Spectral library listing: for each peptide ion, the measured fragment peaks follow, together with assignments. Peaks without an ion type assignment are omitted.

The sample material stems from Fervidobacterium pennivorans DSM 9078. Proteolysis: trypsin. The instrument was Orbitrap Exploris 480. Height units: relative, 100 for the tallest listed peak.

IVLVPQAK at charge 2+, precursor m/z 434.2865
443.26[100.00%] = y4
185.16[89.06%] = a2
129.10[66.31%] = y1-H2O
213.16[40.50%] = b2
655.41[28.49%] = y6
147.11[19.63%] = y1
130.09[17.77%] = y1-NH3
542.33[14.09%] = y5
297.16[13.68%] = internal PQA
218.15[10.09%] = y2
754.48[7.79%] = y7
425.25[4.07%] = y4-H2O
326.25[3.99%] = b3
Reliability: 99%

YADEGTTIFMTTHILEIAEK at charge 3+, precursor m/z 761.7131
136.08[100.00%] = immonium Y
207.11[44.21%] = a2
235.11[21.23%] = b2
1432.74[19.84%] = y12
120.08[17.11%] = immonium F
147.11[16.77%] = y1
187.14[14.79%] = internal TI-CO
217.08[14.40%] = internal DE-CO
129.10[13.78%] = y1-H2O
350.14[11.81%] = b3
1154.64[10.06%] = y10
245.08[8.97%] = internal DE
215.14[8.68%] = internal TI
1285.68[8.66%] = y11
347.19[8.38%] = y3
258.15[7.91%] = y2-H2O
159.08[7.66%] = internal GT
716.87[7.66%] = y12++
130.09[7.14%] = y1-NH3
952.54[6.97%] = y8
460.28[6.62%] = y4
340.16[6.22%] = internal TTH
702.40[6.15%] = y6
815.50[5.07%] = y7
276.15[5.01%] = y2
1053.59[4.69%] = y9
Reliability: 99%

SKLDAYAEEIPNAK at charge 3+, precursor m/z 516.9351
429.25[100.00%] = y4
129.10[97.10%] = y1-H2O
136.08[66.85%] = immonium Y
147.11[30.11%] = y1
678.34[19.08%] = b6
515.28[16.05%] = b5
130.09[15.96%] = y1-NH3
283.14[15.28%] = internal PNA
542.33[15.23%] = y5
671.37[14.83%] = y6
218.15[14.54%] = y2
800.41[13.18%] = y7
749.38[9.66%] = b7
412.22[7.93%] = y4-NH3
332.19[7.17%] = y3
216.13[6.95%] = b2
878.43[6.53%] = b8
1007.47[6.09%] = b9
444.25[6.08%] = b4
782.41[5.84%] = y7-H2O
871.45[5.61%] = y8
315.17[4.94%] = y3-NH3
300.16[4.91%] = internal LDA
428.25[4.89%] = internal KLDA
Reliability: 99%

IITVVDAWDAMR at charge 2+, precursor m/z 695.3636
199.18[100.00%] = a2
227.18[56.45%] = b2
1163.55[53.71%] = y10
963.43[43.53%] = y8
864.37[32.54%] = y7
749.34[24.13%] = y6
173.13[17.48%] = internal TV-CO
310.21[16.80%] = b3-H2O
377.20[16.69%] = y3
1062.51[15.09%] = y9
201.12[12.35%] = internal TV
328.22[12.05%] = b3
175.12[8.71%] = y1
409.28[6.76%] = b4-H2O
678.30[5.99%] = y5
197.13[5.40%] = internal IT-H2O
183.11[4.88%] = internal TV-H2O
159.09[4.75%] = immonium W
215.14[4.33%] = internal IT
492.23[3.87%] = y4
Reliability: 99%